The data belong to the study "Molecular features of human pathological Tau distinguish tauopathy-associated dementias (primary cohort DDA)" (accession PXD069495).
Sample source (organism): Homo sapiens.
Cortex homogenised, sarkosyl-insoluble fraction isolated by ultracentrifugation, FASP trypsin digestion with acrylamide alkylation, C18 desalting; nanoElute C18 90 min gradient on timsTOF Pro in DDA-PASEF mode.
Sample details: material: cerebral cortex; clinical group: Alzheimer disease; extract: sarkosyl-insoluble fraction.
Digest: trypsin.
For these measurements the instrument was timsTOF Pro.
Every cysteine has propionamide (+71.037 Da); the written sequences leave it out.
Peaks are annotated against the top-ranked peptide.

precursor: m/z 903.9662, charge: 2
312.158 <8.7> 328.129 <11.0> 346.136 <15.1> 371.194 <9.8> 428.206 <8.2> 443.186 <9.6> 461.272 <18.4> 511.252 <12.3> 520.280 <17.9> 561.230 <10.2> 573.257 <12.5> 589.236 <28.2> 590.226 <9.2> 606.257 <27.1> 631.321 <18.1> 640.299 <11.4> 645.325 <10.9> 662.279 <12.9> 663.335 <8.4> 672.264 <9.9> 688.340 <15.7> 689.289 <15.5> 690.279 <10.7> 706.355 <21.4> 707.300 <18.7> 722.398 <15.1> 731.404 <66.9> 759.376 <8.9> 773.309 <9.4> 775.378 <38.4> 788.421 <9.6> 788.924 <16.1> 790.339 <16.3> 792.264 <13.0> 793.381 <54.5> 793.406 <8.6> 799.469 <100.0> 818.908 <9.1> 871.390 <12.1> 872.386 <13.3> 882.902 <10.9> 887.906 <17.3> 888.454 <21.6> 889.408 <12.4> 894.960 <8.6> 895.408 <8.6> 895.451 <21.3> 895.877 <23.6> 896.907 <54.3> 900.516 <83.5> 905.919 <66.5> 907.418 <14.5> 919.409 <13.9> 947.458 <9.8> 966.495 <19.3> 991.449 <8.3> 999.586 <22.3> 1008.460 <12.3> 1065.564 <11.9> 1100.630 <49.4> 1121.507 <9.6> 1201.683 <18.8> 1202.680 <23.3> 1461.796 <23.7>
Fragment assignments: 799.469 y7; 900.516 y8; 731.404 y13++; 1100.630 y10; 606.257 b6; 1461.796 y13; 1202.680 y11 isotope; 999.586 y9; 895.451 prec-NH3++; 1201.683 y11; 707.300 b7; 461.272 y4; 790.339 b8-H2O; 788.924 y14++ isotope; 689.289 b7-H2O; 722.398 y13-H2O++; 346.136 b4; 907.418 b9; 889.408 b9-H2O; 1008.460 b10; 328.129 b4-H2O; 690.279 b7-NH3; 443.186 b5; 788.421 y14++; 894.960 prec-H2O++; 663.335 PYTTVT internal
Suggested sequence: SGSNPYTTVTPQIINSK (prob. 99%)
Calculated monoisotopic mass: 1805.9159 Da; From protein: Alpha-actinin-4 (ACTN4, O43707); Organism: Homo sapiens; Measured neutral mass: 1805.918 Da